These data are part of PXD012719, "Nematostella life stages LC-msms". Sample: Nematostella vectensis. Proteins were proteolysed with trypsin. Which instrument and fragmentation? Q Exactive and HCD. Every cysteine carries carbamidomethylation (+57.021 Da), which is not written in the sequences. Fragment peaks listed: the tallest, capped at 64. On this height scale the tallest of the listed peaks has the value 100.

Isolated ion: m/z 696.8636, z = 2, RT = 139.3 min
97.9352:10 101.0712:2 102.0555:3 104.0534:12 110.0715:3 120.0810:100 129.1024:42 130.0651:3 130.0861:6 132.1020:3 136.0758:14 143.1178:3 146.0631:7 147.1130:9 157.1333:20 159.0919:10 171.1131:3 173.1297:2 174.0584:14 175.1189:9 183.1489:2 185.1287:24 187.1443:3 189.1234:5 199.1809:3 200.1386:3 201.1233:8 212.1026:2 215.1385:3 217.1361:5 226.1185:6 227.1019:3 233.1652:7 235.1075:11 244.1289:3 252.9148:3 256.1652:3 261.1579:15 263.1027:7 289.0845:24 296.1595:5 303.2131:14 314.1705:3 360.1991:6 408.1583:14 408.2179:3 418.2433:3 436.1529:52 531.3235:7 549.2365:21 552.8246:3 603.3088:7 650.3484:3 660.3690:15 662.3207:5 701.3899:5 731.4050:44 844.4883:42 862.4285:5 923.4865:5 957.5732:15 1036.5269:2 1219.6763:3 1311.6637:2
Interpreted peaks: 147.1130: y1+ | 303.2131: y2+ | 418.2433: y3+ | 531.3235: y4+ | 660.3690: y5+ | 731.4050: y6+ | 844.4883: y7+ | 957.5732: y8+ | 552.8246: y9++ | 1219.6763: y10+ | 174.0584: b1+ | 289.0845: b2+ | 436.1529: b3+ | 549.2365: b4+ | 662.3207: b5+ | 129.1024: y1-H2O+ | 130.0861: y1-NH3+ | 146.0631: a1+ | 408.1583: a3+ | 157.1333: LA-CO internal | 185.1287: LA internal | 233.1652: FL-CO internal | 235.1075: DF-CO internal | 261.1579: FL internal | 263.1027: DF internal | 296.1595: LAE-H2O internal | 314.1705: LAE internal | 102.0555: imm. E | 104.0534: imm. M | 120.0810: imm. F
Shortlist:
  (ac)-MDFLLAEIDRK (very high)
Molecular formula: C62H101N15O19S
Error: +0.5 ppm
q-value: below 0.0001